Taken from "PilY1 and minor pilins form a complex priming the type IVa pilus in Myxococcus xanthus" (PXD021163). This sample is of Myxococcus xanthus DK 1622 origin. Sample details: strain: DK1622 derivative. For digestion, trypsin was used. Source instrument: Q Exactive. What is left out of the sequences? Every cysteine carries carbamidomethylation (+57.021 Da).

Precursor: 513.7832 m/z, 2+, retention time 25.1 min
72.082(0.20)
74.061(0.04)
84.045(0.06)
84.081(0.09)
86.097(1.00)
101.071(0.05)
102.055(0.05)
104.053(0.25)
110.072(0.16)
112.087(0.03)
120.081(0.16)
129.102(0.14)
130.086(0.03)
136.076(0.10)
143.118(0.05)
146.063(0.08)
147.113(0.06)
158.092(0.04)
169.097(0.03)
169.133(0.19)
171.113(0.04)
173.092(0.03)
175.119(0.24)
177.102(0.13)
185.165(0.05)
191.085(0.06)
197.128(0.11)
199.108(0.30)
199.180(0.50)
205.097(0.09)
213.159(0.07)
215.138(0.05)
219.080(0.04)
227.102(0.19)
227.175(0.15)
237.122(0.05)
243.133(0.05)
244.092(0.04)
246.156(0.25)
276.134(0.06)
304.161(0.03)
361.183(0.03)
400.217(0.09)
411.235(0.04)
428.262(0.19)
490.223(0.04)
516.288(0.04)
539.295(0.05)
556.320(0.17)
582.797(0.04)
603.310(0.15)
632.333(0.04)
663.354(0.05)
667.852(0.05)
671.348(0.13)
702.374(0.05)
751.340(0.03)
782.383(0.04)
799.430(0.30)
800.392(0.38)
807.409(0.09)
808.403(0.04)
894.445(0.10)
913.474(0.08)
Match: LLEDQPGVR (near certain, 99%)
Molecular formula: C44H75N13O15
Calculated mass: 1025.5506 Da
Mass error: +1.3 ppm
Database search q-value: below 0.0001
Source protein: RNA polymerase sigma factor 70 region 4 type 2 domain-containing protein (MXAN_5245, Q1D1S6)
Organism: Myxococcus xanthus
Precursor neutral mass: 1025.552 Da
Residues the ladder does not order: P6-V8
Identified fragments: 175.119 y1, 428.262 y4, 556.320 y5, 671.348 y6, 800.392 y7, 913.474 y8, 227.175 b2, 158.092 y1-NH3, 411.235 y4-NH3, 539.295 y5-NH3, 782.383 y7-H2O, 199.180 a2, 215.138 internal-LE-CO, 243.133 internal-LE, 244.092 internal-DQ, 72.082 imm. V, 84.045 imm. E-H2O, 86.097 imm. L/I, 101.071 imm. Q, 102.055 imm. E, 112.087 imm. R-NH3